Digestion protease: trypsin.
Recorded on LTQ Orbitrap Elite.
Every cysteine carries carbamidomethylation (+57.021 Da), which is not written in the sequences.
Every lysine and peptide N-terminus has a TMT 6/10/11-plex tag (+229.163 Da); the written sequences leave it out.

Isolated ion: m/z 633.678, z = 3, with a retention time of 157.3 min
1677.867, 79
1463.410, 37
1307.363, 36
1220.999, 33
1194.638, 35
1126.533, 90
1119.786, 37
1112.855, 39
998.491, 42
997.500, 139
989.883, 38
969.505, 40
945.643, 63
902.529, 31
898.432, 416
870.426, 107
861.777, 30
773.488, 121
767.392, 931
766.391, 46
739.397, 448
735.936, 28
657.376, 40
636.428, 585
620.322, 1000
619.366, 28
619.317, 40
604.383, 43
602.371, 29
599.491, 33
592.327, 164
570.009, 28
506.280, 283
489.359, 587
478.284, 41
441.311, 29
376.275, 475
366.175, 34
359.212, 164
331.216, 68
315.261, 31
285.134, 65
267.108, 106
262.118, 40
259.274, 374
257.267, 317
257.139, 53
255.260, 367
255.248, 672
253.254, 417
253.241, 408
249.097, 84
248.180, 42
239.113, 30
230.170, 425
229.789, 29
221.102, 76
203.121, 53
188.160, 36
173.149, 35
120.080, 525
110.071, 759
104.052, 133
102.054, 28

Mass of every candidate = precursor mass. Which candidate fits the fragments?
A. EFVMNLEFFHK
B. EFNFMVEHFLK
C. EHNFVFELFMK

The peptide is EFNFMVEHFLK (B).

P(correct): 0.99
Explained peaks: 376.275 y1, 489.359 y2, 636.428 y3, 773.488 y4, 902.529 y5, 359.212 b1, 506.280 b2, 620.322 b3, 767.392 b4, 898.432 b5, 997.500 b6, 1126.533 b7, 331.216 a1, 478.284 a2, 592.327 a3, 739.397 a4, 969.505 a6, 239.113 internal-EH-CO, 249.097 internal-EH-H2O, 257.139 internal-HF-CO, 262.118 internal-FN, 267.108 internal-EH, 285.134 internal-HF, 366.175 internal-VEH, 102.054 Imm-E, 104.052 Imm-M, 110.071 Imm-H, 120.080 Imm-F, 230.170 cleaved tag